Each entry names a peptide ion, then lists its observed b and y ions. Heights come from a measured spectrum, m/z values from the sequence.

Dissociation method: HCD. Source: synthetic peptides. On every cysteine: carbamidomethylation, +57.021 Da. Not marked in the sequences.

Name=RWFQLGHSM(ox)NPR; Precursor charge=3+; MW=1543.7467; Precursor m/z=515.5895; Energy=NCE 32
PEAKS
1055.505 : 1 <y9>
927.447 : 3 <y8>
925.479 : 4 <b7>
814.362 : 18 <y7>
788.420 : 100 <b6>
757.341 : 16 <y6>
731.399 : 22 <b5>
694.830 : 3 <y11(2+)>
637.298 : 9 <b10(2+)>
620.282 : 63 <y5>
618.315 : 68 <b4>
601.790 : 2 <y10(2+)>
580.277 : 4 <b9(2+)>
533.250 : 14 <y4>
506.759 : 22 <b8(2+)>
490.256 : 31 <b3>
463.243 : 32 <b7(2+)>
407.685 : 9 <y7(2+)>
394.714 : 2 <b6(2+)>
386.215 : 10 <y3>
379.174 : 26 <y6(2+)>
366.203 : 2 <b5(2+)>
343.188 : 4 <b2>
309.661 : 18 <b4(2+)>
272.172 : 16 <y2>
175.119 : 16 <y1>
END

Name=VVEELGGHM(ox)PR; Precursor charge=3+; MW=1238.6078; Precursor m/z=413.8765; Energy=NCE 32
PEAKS
912.436 : 13 <y8>
783.393 : 37 <y7>
670.309 : 100 <y6>
613.287 : 16 <y5>
556.266 : 17 <y4>
521.243 : 11 <y9(2+)>
456.721 : 12 <y8(2+)>
419.207 : 23 <y3>
392.200 : 49 <y7(2+)>
335.658 : 51 <y6(2+)>
328.187 : 12 <b3>
307.147 : 13 <y5(2+)>
278.637 : 19 <y4(2+)>
272.172 : 67 <y2>
199.144 : 37 <b2>
175.119 : 29 <y1>
END

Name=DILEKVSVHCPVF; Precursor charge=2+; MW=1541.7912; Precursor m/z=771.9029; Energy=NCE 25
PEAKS
1314.688 : 2 <y11>
1201.603 : 8 <y10>
1181.598 : 37 <b10>
1072.561 : 12 <y9>
1021.568 : 21 <b9>
944.466 : 14 <y8>
884.509 : 9 <b8>
845.397 : 19 <y7>
785.440 : 6 <b7>
758.365 : 6 <y6>
714.389 : 11 <y12(2+)>
698.408 : 17 <b6>
689.363 : 100 <b12(2+)>
659.297 : 23 <y5>
657.847 : 25 <y11(2+)>
639.829 : 12 <b11(2+)>
601.305 : 5 <y10(2+)>
599.340 : 4 <b5>
591.303 : 31 <b10(2+)>
536.784 : 2 <y9(2+)>
522.238 : 31 <y4>
511.287 : 4 <b9(2+)>
471.245 : 14 <b4>
362.207 : 62 <y3>
342.202 : 17 <b3>
265.155 : 4 <y2>
229.118 : 18 <b2>
166.086 : 4 <y1>
END

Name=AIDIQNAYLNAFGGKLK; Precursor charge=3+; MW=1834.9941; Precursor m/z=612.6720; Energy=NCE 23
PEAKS
1110.631 : 1 <y10>
947.567 : 2 <y9>
882.986 : 1 <y16(2+)>
834.483 : 3 <y8>
826.444 : 100 <y15(2+)>
768.930 : 12 <y14(2+)>
712.388 : 17 <y13(2+)>
649.403 : 2 <y6>
648.359 : 8 <y12(2+)>
502.335 : 1 <y5>
413.239 : 2 <b4>
300.155 : 8 <b3>
185.128 : 13 <b2>
END

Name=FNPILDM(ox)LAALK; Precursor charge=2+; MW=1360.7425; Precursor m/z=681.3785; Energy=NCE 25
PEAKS
1100.638 : 17 <y10>
1003.586 : 2 <y9>
890.502 : 12 <y8>
777.417 : 7 <y7>
662.391 : 1 <y6>
607.844 : 3 <y11(2+)>
585.340 : 1 <b5>
550.823 : 100 <y10(2+)>
472.255 : 3 <b4>
402.271 : 1 <y4>
359.171 : 2 <b3>
331.234 : 3 <y3>
262.119 : 18 <b2>
260.197 : 2 <y2>
147.113 : 2 <y1>
END

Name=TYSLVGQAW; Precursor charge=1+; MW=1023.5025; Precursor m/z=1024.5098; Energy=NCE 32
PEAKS
820.420 : 13 <b8>
621.324 : 5 <b6>
564.303 : 32 <b5>
560.283 : 9 <y5>
465.234 : 45 <b4>
461.214 : 10 <y4>
404.193 : 8 <y3>
352.150 : 100 <b3>
276.134 : 51 <y2>
265.118 : 66 <b2>
205.097 : 32 <y1>
END